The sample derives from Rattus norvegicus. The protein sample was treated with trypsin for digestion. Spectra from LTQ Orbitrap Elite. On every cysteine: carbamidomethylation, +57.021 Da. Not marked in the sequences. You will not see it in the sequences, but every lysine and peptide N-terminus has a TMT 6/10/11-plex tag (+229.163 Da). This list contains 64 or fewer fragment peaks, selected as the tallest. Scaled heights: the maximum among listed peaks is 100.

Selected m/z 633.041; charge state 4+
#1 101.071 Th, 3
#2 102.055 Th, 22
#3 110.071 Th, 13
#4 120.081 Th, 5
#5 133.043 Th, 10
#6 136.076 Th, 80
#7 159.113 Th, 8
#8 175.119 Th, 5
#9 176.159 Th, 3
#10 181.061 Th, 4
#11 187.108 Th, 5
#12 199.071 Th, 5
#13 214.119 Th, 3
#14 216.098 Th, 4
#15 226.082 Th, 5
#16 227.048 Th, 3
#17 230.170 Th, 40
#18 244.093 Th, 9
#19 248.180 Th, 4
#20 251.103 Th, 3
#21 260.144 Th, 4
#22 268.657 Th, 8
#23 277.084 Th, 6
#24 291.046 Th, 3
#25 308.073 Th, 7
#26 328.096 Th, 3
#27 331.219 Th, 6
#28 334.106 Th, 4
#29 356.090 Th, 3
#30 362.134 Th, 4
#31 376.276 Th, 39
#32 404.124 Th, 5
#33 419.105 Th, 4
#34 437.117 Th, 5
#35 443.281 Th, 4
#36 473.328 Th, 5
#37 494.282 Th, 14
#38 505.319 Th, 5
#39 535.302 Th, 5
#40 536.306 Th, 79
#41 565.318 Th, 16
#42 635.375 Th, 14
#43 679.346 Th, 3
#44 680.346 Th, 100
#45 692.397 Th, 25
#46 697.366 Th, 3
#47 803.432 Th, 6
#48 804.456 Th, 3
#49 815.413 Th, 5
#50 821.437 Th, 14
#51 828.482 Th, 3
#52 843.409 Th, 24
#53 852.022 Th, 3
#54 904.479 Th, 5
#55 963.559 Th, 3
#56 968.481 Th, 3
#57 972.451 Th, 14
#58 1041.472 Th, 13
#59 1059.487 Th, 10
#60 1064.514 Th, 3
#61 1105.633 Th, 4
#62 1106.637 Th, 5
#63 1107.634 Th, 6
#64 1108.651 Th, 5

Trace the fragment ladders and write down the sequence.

Since the precursor at m/z 633.041 has charge 4+, its neutral mass is 2528.135 Da.

For the y series, read from the C-terminus and start from water plus a proton (19.018):
y1 376.276: +357.258 = K(+229.16)
y2 536.306: +160.030 = C(+57.02)
y3 635.375: +99.069 = V
y4 692.397: +57.022 = G
y5 821.437: +129.040 = E
y6 968.481: +147.044 = M(+15.99)
Last y ion to MH+: 1560.66 = a stretch that the mass alone does not identify

The b ladder begins at 1.007 (a proton) and is read from the N-terminus:
b1 331.219: +330.212 = T with the terminal +229.16
b2 494.282: +163.063 = Y
b3 565.318: +71.036 = A
b4 680.346: +115.028 = D
b5 843.409: +163.063 = Y
b6 972.451: +129.042 = E
b7 1059.487: +87.036 = S

Given the precursor mass, the b ion at 1059.487 and the y ion at 968.481 break bonds that are 502.18 apart: a stretch that the mass alone does not identify

Together the steps give TYADYES[502.18]M(ox)EGVCK, with each open stretch written as its mass.

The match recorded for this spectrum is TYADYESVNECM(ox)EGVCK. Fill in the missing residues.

Gap 502.18 -> VNEC(cam) (502.185)
The peptide's calculated mass is 2528.128 Da.

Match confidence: high
Annotated peaks: 102.06: imm E; 133.04: imm C(cam); 136.08: imm Y; 159.11: SV-CO internal; 187.11: SV internal; 214.12: VN internal; 216.10: NE-CO internal; 226.08: NE-H2O internal; 230.17: tag ion; 244.09: NE internal; 260.14: y2-NH3++; 268.66: y2++; 277.08: M(ox)E internal; 308.07: CM(ox) internal; 331.22: b1; 334.11: M(ox)EG internal; 376.28: y1; 404.12: NEC internal; 419.11: ECM(ox)-H2O internal; 437.12: ECM(ox) internal; 494.28: b2; 536.31: y2; 565.32: b3; 635.38: y3; 680.35: b4; 692.40: y4; 803.43: y5-H2O; 815.41: a5; 821.44: y5; 843.41: b5; 904.48: y6-CH4SO; 968.48: y6; 972.45: b6; 1041.47: b7-H2O; 1059.49: b7; 1064.51: y7-CH4SO